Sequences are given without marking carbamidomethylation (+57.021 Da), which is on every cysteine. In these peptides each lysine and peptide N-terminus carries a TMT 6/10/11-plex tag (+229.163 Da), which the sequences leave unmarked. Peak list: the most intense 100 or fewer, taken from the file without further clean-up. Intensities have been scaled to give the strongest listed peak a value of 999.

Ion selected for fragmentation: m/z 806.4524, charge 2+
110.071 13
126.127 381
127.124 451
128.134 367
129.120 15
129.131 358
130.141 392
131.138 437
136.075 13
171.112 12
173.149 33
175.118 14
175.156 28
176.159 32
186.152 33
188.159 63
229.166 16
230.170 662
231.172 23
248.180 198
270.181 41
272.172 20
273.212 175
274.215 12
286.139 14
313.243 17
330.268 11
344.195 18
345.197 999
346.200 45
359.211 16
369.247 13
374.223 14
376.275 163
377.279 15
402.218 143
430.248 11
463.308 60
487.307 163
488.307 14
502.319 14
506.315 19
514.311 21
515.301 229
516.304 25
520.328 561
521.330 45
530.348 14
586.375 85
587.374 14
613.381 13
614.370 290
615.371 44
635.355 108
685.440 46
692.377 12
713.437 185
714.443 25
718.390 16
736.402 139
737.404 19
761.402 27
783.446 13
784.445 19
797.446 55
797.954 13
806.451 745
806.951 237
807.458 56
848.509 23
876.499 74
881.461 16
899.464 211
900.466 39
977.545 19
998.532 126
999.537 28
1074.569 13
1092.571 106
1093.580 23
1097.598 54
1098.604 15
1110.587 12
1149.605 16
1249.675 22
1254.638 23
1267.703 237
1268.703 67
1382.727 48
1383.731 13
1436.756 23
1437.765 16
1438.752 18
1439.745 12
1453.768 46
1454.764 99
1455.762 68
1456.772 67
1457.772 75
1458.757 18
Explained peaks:
- 376.275: y1
- 463.308: y2
- 520.328: y3
- 635.355: y4
- 736.402: y5
- 899.464: y6
- 998.532: y7
- 1097.598: y8
- 1267.703: y10
- 345.197: b1
- 402.218: b2
- 515.301: b3
- 614.370: b4
- 713.437: b5
- 876.499: b6
- 977.545: b7
- 1092.571: b8
- 1149.605: b9
- 502.319: y3-H2O
- 718.390: y5-H2O
- 881.461: y6-H2O
- 1074.569: b8-H2O
- 374.223: a2
- 487.307: a3
- 586.375: a4
- 685.440: a5
- 848.509: a6
- 797.446: prec-H2O++
- 806.451: prec++
- 171.112: int GI
- 270.181: int GIV
- 369.247: int GIVV
- 136.075: imm. Y
- 230.170: intact tag
- 126.127: reporter ion
- 127.124: reporter ion
- 128.134: reporter ion
- 129.131: reporter ion
- 130.141: reporter ion
- 131.138: reporter ion
- 231.172: intact tag M+1
- 346.200: b1 M+1
- 377.279: y1 M+1
- 488.307: a3 M+1
- 516.304: b3 M+1
- 521.330: y3 M+1
- 587.374: a4 M+1
- 615.371: b4 M+1
- 714.443: b5 M+1
- 737.404: y5 M+1
- 797.954: prec-H2O++ M+1
- 806.951: prec++ M+1
- 807.458: prec++ M+2
- 900.466: y6 M+1
- 999.537: y7 M+1
- 1093.580: b8 M+1
- 1098.604: y8 M+1
- 1268.703: y10 M+1
Peptide matches:
  N[+0.9840]GIVVYTDGSK: confident
Modified residues: deamidation on N1
Calculated mass: 1610.8921 Da
Matched intensity: 86%
Bonds covered: 10 of 10

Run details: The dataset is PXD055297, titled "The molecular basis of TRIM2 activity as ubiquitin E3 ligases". Species in the dataset: Homo sapiens and Mus musculus. Conditions of this sample: method: TMT isobaric labelling, high pH reversed-phase fractionation, nanoLC-MS/MS DDA; fraction: fraction 10. Enzyme used for proteolysis: trypsin. Acquired with HCD fragmentation.